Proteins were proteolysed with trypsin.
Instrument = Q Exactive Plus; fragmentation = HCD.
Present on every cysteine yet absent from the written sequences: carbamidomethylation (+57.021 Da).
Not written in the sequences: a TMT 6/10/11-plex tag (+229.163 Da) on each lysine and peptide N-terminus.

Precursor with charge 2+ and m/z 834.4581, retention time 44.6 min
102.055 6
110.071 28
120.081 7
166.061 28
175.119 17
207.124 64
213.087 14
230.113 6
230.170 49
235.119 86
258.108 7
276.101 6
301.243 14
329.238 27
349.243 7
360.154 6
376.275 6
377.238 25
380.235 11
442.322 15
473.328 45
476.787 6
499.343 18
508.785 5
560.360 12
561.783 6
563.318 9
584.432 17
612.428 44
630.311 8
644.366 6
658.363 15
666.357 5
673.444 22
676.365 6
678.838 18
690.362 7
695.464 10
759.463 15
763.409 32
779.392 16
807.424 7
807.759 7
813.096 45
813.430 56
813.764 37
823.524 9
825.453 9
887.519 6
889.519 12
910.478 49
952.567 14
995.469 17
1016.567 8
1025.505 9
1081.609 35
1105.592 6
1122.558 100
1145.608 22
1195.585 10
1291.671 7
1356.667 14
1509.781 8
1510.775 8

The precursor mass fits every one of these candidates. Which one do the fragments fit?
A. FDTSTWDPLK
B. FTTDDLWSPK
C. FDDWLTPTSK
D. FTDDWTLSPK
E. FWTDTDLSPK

E
How many b and y ions does each candidate match? 4 for A, 6 for B, 3 for C, 8 for D and 12 for E.

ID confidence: 99%
Peak labels:
| m/z | ion |
|---|---|
| 376.275 | y1 |
| 473.328 | y2 |
| 560.360 | y3 |
| 673.444 | y4 |
| 889.519 | y6 |
| 1105.592 | y8 |
| 1291.671 | y9 |
| 377.238 | b1 |
| 563.318 | b2 |
| 779.392 | b4 |
| 995.469 | b6 |
| 1195.585 | b8 |
| 349.243 | a1 |
| 825.453 | p-H2O++ |
| 120.081 | Imm-F |
| 230.170 | cleaved tag |
Further peaks fit a co-eluting peptide: VLGIM[+15.9949]QEEPHPDFPGVSTFR, charge 3, m/z 834.43; its peaks: y1 175.119, b2 442.322, b3 499.343, b4 612.428, y6 666.357, b5 759.463, y7 763.409, b6 887.519, y8 910.478, b7 1016.567, y9 1025.505, y10 1122.558, b8 1145.608, y12 1356.667